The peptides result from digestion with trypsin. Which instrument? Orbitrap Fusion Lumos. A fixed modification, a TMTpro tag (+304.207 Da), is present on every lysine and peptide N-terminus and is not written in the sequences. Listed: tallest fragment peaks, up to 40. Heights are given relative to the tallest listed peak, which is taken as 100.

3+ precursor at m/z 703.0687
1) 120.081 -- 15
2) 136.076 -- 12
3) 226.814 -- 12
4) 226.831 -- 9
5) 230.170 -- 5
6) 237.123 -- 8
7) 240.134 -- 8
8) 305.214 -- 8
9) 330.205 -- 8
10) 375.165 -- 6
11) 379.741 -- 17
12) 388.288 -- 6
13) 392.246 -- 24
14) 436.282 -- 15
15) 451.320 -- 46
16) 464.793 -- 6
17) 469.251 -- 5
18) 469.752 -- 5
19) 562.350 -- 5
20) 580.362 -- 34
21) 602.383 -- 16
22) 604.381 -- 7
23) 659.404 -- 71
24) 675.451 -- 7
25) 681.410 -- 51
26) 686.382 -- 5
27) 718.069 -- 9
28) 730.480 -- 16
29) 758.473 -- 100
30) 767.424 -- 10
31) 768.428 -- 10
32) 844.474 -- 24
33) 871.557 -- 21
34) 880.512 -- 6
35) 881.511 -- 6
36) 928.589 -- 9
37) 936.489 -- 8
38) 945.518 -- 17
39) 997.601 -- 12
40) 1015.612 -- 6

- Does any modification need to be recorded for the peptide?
  The answer is no.

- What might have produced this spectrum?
  SPLGVIGSFTYTEK
Probability correct: 99%

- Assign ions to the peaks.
  120.081 is immonium F; 136.076 is immonium Y; 305.214 is tag ion; 392.246 is b1; 451.320 is y1; 562.350 is y2-H2O; 580.362 is y2; 602.383 is b3; 659.404 is b4; 681.410 is y3; 730.480 is a5; 758.473 is b5; 844.474 is y4; 871.557 is b6; 945.518 is y5; 997.601 is b8-H2O; 1015.612 is b8

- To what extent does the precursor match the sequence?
  The m/z calculates to 703.0692, so the error is -0.7 ppm.

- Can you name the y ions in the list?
  y1, y2, y3, y4 and y5.